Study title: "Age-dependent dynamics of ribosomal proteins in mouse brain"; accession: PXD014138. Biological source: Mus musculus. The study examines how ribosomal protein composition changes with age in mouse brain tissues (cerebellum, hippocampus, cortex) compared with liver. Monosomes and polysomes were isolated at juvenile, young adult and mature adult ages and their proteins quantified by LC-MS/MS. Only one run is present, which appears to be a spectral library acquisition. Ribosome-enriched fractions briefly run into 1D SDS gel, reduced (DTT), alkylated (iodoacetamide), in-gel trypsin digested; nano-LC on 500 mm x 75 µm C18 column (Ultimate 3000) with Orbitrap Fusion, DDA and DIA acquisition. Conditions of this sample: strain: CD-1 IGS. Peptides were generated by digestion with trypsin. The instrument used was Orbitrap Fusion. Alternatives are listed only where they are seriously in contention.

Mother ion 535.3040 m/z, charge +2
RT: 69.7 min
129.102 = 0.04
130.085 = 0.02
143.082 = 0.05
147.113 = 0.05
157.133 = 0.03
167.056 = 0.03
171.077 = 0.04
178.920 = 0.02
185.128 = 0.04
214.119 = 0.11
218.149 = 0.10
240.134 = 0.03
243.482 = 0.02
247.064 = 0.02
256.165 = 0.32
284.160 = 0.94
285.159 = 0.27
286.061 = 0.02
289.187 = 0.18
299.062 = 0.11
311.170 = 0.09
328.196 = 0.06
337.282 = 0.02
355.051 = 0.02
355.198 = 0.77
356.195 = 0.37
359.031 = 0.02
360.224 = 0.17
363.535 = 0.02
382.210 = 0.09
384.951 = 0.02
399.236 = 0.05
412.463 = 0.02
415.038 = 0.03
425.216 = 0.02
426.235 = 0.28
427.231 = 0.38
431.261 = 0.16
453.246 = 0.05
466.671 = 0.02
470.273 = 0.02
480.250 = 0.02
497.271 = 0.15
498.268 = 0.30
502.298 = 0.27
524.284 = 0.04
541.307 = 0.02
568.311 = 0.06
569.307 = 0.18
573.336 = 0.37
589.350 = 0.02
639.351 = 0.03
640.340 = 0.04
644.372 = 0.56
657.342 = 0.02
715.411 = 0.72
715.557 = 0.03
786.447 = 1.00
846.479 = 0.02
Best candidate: (+27.99)-AAIAAAAAAAAAK
How sure: 85%
Close rivals: none of these - 15%
Molecular formula: C46H80N14O15
Bond coverage: 11 of 12
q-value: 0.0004
Protein's organism: Mus musculus
Fragment ions:
y1 147.113
y2 218.149
y3 289.187
y4 360.224
y5 431.261
y6 502.298
y7 573.336
y8 644.372
y9 715.411
y10 786.447
b2 171.077
b3 284.160
b4 355.198
b5 426.235
b6 497.271
b7 568.311
b8 639.351
y1-H2O 129.102
y1-NH3 130.085
a2 143.082
a3 256.165
internal-AI-CO 157.133
internal-AI 185.128
internal-AAA 214.119